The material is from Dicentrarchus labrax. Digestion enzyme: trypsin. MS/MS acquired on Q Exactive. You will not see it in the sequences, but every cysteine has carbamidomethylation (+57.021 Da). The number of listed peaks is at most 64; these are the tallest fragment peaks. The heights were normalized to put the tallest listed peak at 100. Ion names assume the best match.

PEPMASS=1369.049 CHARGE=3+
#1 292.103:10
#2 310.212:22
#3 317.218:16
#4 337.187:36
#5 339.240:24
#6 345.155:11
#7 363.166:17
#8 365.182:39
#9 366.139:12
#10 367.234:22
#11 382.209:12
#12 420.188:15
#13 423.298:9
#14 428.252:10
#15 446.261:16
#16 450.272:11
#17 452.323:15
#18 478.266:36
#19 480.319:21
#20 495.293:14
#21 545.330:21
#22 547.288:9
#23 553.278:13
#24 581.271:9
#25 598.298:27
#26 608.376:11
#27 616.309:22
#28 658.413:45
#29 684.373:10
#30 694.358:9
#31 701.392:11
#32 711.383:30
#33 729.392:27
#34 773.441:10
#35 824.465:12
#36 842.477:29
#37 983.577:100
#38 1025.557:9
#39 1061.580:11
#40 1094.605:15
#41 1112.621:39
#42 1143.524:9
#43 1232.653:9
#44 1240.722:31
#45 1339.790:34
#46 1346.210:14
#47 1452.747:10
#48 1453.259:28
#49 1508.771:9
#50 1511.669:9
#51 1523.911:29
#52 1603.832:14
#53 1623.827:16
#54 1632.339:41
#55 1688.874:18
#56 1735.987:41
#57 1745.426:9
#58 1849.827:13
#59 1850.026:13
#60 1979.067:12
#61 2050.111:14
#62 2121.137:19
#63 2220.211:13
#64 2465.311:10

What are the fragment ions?
317.218 y3 +GIK
446.261 y4 +E
545.330 y5 +V
658.413 y6 +I
773.441 y7 +D
983.577 y9 +PI
1112.621 y10 +E
1240.722 y11 +K
1339.790 y12 +V
1523.911 y14 +AI
1735.987 y16 +PD
1850.026 y17 +N
1979.067 y18 +E
2050.111 y19 +A
1025.557 y19^2
2121.137 y20 +A
2220.211 y21 +V
1232.653 y23^2 +ED
1346.210 y25^2 +NI
1603.832 y31^2
1632.339 y32^2 +G
1688.874 y33^2 +I
1745.426 y34^2 +L
363.166 b3 +SFQ
420.188 b4 +G
616.309 b6 +PV
729.392 b7 +L
842.477 b8 +I
428.252 y4-H2O
1094.605 y10-H2O
345.155 b3-H2O
598.298 b6-H2O
711.383 b7-H2O
824.465 b8-H2O
310.212 int(PVL)
367.234 int(GPVL)
382.209 int(QGPV)
423.298 int(PVLI)
480.319 int(PVLIG)

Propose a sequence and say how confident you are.
SFQGPVLIGSSQGGVNIEDVAAENPDAIVKEPIDIVEGIK, probability 0.99

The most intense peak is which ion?
m/z 983.577 = y9; the last 9 residues (PIDIVEGIK), charge 1+.